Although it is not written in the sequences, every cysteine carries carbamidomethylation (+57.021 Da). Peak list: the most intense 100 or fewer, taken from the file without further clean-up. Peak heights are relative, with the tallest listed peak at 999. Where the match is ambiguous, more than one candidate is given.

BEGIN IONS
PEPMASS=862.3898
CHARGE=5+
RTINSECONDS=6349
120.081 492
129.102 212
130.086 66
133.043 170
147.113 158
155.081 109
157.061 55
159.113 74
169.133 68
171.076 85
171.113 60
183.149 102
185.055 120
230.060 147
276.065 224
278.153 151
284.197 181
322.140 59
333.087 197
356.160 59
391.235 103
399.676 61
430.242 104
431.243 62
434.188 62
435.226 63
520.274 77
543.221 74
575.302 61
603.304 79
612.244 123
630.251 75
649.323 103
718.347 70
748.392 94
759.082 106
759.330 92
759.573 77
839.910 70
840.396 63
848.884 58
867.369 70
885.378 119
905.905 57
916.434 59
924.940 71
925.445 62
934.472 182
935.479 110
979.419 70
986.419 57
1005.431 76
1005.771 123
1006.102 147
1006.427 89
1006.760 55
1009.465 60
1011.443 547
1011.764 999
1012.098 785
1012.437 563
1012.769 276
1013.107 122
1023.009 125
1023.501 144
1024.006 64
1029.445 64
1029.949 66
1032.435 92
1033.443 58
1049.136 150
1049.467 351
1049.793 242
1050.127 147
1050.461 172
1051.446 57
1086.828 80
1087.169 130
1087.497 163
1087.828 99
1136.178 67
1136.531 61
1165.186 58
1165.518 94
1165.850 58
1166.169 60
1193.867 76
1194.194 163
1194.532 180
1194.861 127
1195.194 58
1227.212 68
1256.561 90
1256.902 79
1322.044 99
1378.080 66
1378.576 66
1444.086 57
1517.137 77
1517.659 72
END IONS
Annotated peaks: 147.113 [y1], 278.153 [y2], 391.235 [y3], 520.274 [y4], 649.323 [y5], 748.392 [y6], 934.472 [y7], 575.302 [y9^2], 848.884 [y14^2], 905.905 [y15^2], 1029.445 [y17^2], 1011.443 [y25^3], 1049.136 [y26^3], 1086.828 [y27^3], 1193.867 [y30^3], 276.065 [b2], 333.087 [b3], 543.221 [b5], 630.251 [b6], 129.102 [y1-H2O], 130.086 [y1-NH3], 612.244 [b6-H2O], 885.378 [b9-H2O], 1032.435 [b10-H2O], 133.043 [a1], 322.140 [SSF internal], 435.226 [SSFI internal], 603.304 [PHRPD internal], 120.081 [immonium F], 935.479 [y7 13C], 1029.949 [y17^2 13C], 1033.443 [b10-H2O 13C], 1049.467 [y26^3 13C], 1049.793 [y26^3 13C2], 1050.127 [y26^3 13C3], 1087.169 [y27^3 13C], 1087.497 [y27^3 13C2], 1087.828 [y27^3 13C3], 1194.194 [y30^3 13C], 1194.532 [y30^3 13C2], 1194.861 [y30^3 13C3]
Peptide: CDGPLSVSSFILPHRPDNEESCNSSEDESKWVEELMK, very strong, 99%
Mods: only the fixed ones; Molecular formula: C181H279N49O67S3; Theoretical neutral mass: 4306.9093 Da; Matched intensity: 45%; Cleavages seen: 19 of 36; Protein: Autotaxin (ENPP2, Q13822); Residues: 785-821; Observed mass: 4306.913 Da

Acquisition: Sample organism: Homo sapiens. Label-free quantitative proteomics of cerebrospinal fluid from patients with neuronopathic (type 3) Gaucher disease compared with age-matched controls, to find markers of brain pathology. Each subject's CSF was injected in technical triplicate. The peptide ions were fragmented by HCD.